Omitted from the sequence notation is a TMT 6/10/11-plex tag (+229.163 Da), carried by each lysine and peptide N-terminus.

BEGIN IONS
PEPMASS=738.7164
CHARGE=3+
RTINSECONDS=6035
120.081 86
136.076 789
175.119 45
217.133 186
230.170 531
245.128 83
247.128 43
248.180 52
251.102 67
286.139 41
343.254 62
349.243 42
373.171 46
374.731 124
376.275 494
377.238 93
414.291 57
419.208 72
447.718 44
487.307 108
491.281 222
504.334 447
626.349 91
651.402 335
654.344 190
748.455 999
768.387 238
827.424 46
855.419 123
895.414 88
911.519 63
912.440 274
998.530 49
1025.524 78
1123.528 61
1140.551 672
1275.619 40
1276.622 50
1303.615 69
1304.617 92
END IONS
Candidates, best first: {"FNYNSGLDYYPFQK": "99%"}
Modifications: only the fixed ones
Mass error: +3.4 ppm
Explained intensity: 93%
Bond coverage: 13 of 13
Source protein: Small ribosomal subunit protein bS6m (mRpS6, Q9VZD5)
Species: Drosophila melanogaster
Order not fixed by the main ion series: none
Annotated peaks: 120.08 = immonium F, 136.08 = immonium Y, 217.13 = internal-PF-CO, 230.17 = intact tag, 245.13 = internal-PF, 286.14 = internal-GLD, 349.24 = a1+, 373.17 = internal-SGLD, 374.73 = y4++, 376.28 = y1+, 377.24 = b1+, 487.31 = y2-NH3+, 491.28 = b2+, 504.33 = y2+, 626.35 = a3+, 651.40 = y3+, 654.34 = b3+, 748.46 = y4+, 768.39 = b4+, 827.42 = a5+, 855.42 = b5+, 895.41 = b6-NH3+, 911.52 = y5+, 912.44 = b6+, 1025.52 = b7+, 1123.53 = b8-NH3+, 1140.55 = b8+, 1275.62 = a9+, 1276.62 = a9+ isotope, 1303.62 = b9+, 1304.62 = b9+ isotope

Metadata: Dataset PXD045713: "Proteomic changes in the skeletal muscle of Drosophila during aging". The material is from Drosophila melanogaster. Conditions of this sample: run type: fraction series; strain: w1118; material: thorax (skeletal muscle), male; mixed conditions: age 1 week and 8 weeks; fraction: 6. Digestion enzyme: trypsin. Instrument = Orbitrap Fusion; fragmentation = HCD.